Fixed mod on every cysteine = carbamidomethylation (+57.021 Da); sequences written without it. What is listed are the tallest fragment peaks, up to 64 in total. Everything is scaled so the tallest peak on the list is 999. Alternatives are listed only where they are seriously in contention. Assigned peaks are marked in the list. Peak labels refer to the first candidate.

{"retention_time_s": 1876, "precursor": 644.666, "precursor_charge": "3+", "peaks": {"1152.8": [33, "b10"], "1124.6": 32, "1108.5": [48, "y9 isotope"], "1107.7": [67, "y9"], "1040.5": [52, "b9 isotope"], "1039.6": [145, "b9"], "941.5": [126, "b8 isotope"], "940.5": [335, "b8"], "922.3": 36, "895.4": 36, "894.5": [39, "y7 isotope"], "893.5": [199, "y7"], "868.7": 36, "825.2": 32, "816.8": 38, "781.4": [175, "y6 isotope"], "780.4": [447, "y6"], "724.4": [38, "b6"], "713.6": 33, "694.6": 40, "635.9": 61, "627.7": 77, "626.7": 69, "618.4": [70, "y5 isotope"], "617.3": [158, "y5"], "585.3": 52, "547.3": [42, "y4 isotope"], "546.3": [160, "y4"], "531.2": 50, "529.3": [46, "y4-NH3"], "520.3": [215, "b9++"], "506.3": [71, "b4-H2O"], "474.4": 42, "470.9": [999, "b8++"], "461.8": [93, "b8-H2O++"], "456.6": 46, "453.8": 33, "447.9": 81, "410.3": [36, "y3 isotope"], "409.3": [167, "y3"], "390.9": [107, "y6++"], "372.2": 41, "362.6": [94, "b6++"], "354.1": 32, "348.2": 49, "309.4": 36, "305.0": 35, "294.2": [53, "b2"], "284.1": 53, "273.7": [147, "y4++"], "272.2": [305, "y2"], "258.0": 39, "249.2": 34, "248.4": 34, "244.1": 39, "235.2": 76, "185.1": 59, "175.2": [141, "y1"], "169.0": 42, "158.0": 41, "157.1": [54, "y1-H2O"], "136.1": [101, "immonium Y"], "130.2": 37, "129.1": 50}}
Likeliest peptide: HRETSLTDVIYAHHPR 0.99
Mods: none
Calculated monoisotopic mass: 1930.9762 Da
Matched intensity: 76%
Bond coverage: 11 of 15
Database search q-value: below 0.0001
Protein match: Arginine deiminase (arcA, I7GE59)
Protein positions: 183-198
Organism: Mycolicibacterium smegmatis
Precursor neutral mass: 1930.976 Da

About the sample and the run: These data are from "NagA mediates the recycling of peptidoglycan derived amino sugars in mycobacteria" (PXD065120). In terms of species, the sample is from Mycolicibacterium smegmatis. Conditions of this sample: material: whole cells; medium: Middlebrook 7H9; time: mid-exponential phase (OD600 0.8); genotype: wild type. The protease here was trypsin. Source instrument: Orbitrap Fusion. Fragment m/z values are accurate only to about 0.5.